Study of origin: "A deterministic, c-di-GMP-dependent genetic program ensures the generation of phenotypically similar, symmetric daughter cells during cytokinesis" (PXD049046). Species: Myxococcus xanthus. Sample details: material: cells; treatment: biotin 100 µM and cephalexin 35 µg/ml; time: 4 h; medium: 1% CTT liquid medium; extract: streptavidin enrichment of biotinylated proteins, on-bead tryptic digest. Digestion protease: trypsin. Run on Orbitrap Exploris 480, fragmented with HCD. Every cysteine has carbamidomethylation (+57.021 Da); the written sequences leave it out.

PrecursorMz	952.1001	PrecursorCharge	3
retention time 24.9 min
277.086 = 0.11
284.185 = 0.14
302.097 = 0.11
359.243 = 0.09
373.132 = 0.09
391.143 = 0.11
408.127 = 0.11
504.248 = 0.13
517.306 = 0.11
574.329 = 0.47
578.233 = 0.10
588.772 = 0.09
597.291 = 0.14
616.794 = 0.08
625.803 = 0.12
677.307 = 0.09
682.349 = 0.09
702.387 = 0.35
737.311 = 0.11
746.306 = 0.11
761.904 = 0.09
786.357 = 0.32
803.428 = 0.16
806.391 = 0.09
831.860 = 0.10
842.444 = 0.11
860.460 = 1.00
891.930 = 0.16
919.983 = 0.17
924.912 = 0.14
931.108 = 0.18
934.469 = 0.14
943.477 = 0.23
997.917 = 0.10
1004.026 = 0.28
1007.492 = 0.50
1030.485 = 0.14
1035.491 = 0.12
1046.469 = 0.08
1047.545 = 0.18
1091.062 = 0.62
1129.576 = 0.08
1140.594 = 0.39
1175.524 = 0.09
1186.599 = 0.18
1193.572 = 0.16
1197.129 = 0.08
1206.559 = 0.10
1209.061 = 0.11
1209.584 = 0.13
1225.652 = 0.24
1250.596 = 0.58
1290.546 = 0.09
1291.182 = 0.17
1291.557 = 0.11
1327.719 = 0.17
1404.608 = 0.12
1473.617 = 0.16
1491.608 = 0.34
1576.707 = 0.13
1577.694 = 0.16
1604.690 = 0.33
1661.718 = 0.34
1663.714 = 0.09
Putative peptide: ADDAAWRPYEDGGSIGWM(+15.99)GTQGGTIAR - 0.99
Elemental formula: C122H180N36O42S
Precursor mass error: +0.3 ppm
Explained intensity: 60%
Cleavages seen: 17 of 26
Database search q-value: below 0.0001
Observed mass: 2853.278 Da
Residues the ladder does not order: A1-D3, A5-R7, P8-Y9, G23-T24, I25-R27
Marked peaks:
b3+: 302.097
y3+: 359.243
b4+: 373.132
GWM(+15.99) internal: 391.143
y10++: 504.248
y5+: 517.306
y6+: 574.329
y11-NH3++: 588.772
y11++: 597.291
y12-H2O++: 616.794
y12++: 625.803
y13++: 682.349
y7+: 702.387
b14-H2O++: 737.311
b14++: 746.306
b7+: 786.357
y8+: 803.428
y9-H2O+: 842.444
y9+: 860.460
b18++: 997.917
y10+: 1007.492
b9+: 1046.469
y11-CH4SO+: 1129.576
b10+: 1175.524
y12-CH4SO+: 1186.599
y11+: 1193.572
y12+: 1250.596
b11+: 1290.546
b11+ iso1: 1291.557
b13+: 1404.608
b14-H2O+: 1473.617
b14+: 1491.608
a15+: 1576.707
b15+: 1604.690
b16+: 1661.718